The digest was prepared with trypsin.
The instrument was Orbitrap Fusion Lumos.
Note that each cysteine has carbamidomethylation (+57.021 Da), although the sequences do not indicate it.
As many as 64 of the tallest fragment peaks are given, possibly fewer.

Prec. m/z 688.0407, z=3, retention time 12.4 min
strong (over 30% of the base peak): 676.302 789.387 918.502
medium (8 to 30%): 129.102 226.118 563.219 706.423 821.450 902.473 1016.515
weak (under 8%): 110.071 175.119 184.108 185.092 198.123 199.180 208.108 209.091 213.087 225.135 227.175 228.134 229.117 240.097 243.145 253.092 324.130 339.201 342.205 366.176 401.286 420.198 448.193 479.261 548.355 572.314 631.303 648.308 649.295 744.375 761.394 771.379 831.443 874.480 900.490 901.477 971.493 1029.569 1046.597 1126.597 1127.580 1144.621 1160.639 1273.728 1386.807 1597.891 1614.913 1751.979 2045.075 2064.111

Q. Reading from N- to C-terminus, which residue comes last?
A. Arginine [R].

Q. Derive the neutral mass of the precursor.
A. 2061.100 Da, found by subtracting 1.00728 from the m/z and multiplying the difference by 3.

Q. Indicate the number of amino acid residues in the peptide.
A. Residues: 18.

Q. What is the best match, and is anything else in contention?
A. {"[-17.0265]-QQAHDLLINKPDGTFLLR": "99%"}

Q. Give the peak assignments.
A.
mz,ion
110.07,Imm-H
175.12,y1
185.09,int. PD-CO
199.18,int. LL-CO
213.09,int. PD
227.18,int. LL
228.13,int. IN
229.12,int. DL
240.10,b2
243.15,int. NK
253.09,int. HD
324.13,int. AHD
342.21,int. DLL
366.18,int. HDL
401.29,y3
420.20,a4
448.19,b4
479.26,int. HDLL
548.36,y4
563.22,b5
572.31,y10-NH3^2+
631.30,int. PDGTFL
648.31,a6
676.30,b6
706.42,y6
761.39,a7
771.38,b7-H2O
789.39,b7
821.45,y7
874.48,a8
900.49,y8-H2O
901.48,y8-NH3
902.47,b8
918.50,y8
1016.52,b9
1029.57,y9-NH3
1046.60,y9
1126.60,b10-H2O
1127.58,b10-NH3
1160.64,y10
1273.73,y11
1386.81,y12
1597.89,y14-NH3
1614.91,y14
1751.98,y15

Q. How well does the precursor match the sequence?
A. Calculation gives m/z 688.0409, hence an error of -0.2 ppm.

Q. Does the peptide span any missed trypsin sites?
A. None present.

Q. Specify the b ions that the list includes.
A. b2, b4, b5, b6, b7, b8 and b9.